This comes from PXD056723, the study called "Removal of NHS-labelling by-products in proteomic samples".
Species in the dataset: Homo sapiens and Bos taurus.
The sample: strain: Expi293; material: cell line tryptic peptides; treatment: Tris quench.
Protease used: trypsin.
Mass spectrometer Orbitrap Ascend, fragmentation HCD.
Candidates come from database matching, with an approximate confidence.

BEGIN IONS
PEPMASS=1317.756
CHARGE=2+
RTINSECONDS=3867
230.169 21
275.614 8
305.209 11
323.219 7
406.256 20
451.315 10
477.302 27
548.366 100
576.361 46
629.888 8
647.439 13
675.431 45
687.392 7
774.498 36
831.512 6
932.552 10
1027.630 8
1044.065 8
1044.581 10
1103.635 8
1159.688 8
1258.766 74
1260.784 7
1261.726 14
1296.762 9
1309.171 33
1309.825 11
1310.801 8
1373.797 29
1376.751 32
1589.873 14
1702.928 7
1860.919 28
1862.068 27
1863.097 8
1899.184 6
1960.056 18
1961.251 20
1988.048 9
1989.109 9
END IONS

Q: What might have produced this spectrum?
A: [TMTpro]-TAVVVGTITDDVRVQEVPK[TMTpro]
Probability: 0.99

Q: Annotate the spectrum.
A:
451.32,y1
548.37,y2
647.44,y3
1159.69,y7
1258.77,y8
1373.80,y9
687.39,y9^2
1589.87,y11
1702.93,y12
1960.06,y15
406.26,b1
477.30,b2
576.36,b3
675.43,b4
774.50,b5
831.51,b6
932.55,b7
1261.73,b10
1376.75,b11
1988.05,b16
1044.07,b17^2
1027.63,b8-H2O

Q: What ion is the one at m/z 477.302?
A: The ion at m/z 477.302 is b2, corresponding to the first 2 residues (TA), charge 1+.

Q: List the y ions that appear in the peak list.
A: y1, y2, y3, y7, y8, y9, y11, y12 and y15.

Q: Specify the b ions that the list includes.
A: b1, b2, b3, b4, b5, b6, b7, b10, b11, b16 and b17.

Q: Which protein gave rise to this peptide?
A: Large ribosomal subunit protein eL18 (RPL18, Q07020, Homo sapiens), residues 79 to 97 (other genes whose proteins hold it: 1).